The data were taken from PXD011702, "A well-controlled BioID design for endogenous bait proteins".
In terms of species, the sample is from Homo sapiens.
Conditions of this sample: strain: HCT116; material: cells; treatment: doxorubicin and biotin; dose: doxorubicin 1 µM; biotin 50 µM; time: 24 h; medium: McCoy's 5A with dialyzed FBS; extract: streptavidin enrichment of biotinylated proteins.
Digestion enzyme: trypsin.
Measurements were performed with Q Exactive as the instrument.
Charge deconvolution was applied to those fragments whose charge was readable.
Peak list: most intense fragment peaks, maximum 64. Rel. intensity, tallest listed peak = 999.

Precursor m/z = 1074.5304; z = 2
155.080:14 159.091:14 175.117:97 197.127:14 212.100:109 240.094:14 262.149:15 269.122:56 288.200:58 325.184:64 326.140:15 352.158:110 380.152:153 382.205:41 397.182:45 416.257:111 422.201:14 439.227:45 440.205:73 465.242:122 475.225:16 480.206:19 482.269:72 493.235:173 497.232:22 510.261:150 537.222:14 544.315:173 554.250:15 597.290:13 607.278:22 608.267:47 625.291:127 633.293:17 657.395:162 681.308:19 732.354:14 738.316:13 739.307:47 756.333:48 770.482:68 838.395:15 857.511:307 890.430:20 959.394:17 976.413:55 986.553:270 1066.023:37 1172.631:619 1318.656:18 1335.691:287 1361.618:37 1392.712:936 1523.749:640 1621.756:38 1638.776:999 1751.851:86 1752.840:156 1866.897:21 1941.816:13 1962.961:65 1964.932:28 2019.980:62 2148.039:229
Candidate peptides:
1. AGGPNLDMGYWESLLQQLR | confident
Mods: none; Calculated monoisotopic mass: 2147.0470 Da; Explained intensity: 90%; Bond coverage: 16 of 18; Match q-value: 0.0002; Neutral mass: 2147.046 Da; Order taken from the database: A1-G2, P4-N5
Fragment ions: 155.080 int(GP); 159.091 imm W; 175.117 y1+; 212.100 int(PN); 269.122 int(GPN); 288.200 y2+; 325.184 int(PNL); 326.140 int(GGPN); 380.152 b5-NH3+; 382.205 int(GPNL); 397.182 b5+; 416.257 y3+; 482.269 a6+; 493.235 b6-NH3+; 510.261 b6+; 544.315 y4+; 597.290 a7+; 607.278 b7-H2O+; 608.267 b7-NH3+; 625.291 b7+; 657.395 y5+; 738.316 b8-H2O+; 739.307 b8-NH3+; 756.333 b8+; 770.482 y6+; 857.511 y7+; 976.413 b10+; 986.553 y8+; 1172.631 y9+; 1318.656 y10-NH3+; 1335.691 y10+; 1392.712 y11+; 1523.749 y12+; 1621.756 y13-NH3+; 1638.776 y13+; 1751.851 y14+; 1752.840 y14+ isotope; 1962.961 y16+; 2019.980 y17+; 2148.039 prec+